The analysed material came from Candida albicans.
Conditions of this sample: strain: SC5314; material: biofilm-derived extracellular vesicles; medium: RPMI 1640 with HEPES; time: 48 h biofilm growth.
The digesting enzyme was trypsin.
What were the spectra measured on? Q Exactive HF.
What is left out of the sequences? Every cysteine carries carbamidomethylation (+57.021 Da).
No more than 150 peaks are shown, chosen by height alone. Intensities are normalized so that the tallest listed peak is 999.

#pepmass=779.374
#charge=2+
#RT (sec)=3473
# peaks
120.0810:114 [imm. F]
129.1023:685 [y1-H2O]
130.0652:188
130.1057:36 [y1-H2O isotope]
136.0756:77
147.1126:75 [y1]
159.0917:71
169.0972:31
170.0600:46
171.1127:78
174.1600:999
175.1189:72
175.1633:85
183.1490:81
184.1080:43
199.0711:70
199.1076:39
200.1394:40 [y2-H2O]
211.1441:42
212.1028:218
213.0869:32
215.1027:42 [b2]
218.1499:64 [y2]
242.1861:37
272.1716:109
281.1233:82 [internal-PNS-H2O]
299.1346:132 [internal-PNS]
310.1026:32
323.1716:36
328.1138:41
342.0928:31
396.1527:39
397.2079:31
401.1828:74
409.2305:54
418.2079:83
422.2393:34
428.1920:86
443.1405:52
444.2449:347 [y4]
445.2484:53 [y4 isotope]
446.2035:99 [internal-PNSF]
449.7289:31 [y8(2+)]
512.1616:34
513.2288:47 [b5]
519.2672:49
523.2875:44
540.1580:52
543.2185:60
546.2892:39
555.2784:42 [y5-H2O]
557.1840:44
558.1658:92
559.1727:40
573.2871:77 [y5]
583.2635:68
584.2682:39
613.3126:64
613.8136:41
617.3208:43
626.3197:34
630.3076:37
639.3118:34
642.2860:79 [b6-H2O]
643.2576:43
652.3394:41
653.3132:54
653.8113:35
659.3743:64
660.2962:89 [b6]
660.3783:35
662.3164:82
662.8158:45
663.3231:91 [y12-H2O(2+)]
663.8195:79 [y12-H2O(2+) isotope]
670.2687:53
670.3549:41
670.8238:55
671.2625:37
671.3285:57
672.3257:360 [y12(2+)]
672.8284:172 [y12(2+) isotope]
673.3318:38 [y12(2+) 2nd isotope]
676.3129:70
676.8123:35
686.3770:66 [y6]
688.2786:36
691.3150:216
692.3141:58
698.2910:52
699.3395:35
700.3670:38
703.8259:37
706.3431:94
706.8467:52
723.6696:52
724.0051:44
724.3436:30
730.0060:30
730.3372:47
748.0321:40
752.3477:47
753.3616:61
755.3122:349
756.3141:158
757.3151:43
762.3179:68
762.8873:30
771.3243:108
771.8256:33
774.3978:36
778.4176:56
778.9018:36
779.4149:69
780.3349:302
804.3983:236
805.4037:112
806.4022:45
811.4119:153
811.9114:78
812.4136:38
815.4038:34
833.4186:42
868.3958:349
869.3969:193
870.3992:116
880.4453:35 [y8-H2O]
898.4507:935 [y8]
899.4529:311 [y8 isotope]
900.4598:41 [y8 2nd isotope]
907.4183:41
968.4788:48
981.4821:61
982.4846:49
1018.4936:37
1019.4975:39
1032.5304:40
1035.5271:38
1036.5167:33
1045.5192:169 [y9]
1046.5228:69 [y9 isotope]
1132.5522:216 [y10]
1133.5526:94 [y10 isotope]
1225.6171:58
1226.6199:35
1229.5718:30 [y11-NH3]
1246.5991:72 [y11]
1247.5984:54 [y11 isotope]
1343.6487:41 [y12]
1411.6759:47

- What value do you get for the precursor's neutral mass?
  1556.733 Da. Working: subtract the proton mass 1.00728 from the m/z, then multiply by 2.

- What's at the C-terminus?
  That is lysine (K).

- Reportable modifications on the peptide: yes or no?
  Modifications to report: none.

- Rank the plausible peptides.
  VDPNSFPDIEPEAK (very high)

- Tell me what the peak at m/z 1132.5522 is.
  The m/z 1132.5522 peak is y10, meaning the last 10 residues (SFPDIEPEAK), charge 1+.

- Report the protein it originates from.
  Asr3p (ASR3, A0A1D8PH00), residues 86 to 99.